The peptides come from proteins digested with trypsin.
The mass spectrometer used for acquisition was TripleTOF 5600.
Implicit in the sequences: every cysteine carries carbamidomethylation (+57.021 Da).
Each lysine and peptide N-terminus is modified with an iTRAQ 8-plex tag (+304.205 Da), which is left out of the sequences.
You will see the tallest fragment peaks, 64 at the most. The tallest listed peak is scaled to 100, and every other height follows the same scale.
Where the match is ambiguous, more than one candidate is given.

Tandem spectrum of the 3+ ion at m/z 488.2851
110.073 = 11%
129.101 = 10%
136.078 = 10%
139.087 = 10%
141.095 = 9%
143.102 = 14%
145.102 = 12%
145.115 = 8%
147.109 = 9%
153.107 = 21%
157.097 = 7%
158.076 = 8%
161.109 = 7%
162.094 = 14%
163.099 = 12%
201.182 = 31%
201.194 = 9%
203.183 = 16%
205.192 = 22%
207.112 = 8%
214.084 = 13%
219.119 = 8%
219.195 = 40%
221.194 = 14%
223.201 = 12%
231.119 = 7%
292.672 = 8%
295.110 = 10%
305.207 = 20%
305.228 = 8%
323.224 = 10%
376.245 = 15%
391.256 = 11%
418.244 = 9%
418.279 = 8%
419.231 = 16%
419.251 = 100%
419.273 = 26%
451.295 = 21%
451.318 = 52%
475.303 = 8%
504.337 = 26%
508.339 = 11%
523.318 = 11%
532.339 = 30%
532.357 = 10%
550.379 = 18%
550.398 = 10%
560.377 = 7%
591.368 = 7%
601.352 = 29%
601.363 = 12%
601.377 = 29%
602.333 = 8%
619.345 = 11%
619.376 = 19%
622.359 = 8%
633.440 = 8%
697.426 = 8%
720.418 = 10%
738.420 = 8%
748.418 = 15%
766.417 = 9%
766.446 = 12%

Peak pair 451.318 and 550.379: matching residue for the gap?
The separation is 99.061, consistent with valine (V) at residue mass 99.068.

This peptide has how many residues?
Residues: 7.

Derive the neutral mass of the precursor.
Mass (neutral) 1461.833 Da, computed as (m/z − 1.00728) × 3.

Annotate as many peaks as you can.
{"y1 +K": 451.32, "y2 +V": 550.38, "y3 +M(+15.99)": 697.43, "b1 +N": 419.25, "b2 +I": 532.34, "b3 +S": 619.38, "b4 +F": 766.45, "b3-H2O": 601.36, "b3-NH3": 602.33, "b4-H2O": 748.42, "a1": 391.26, "a2": 504.34, "a3": 591.37}

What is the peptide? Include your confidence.
NISFM(+15.99)VK [near certain]

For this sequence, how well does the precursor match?
That is an error of -9.6 ppm, since the calculated m/z is 488.2898.

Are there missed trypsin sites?
Count: 0.

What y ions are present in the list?
y1, y2 and y3.

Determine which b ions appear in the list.
b1, b2, b3 and b4.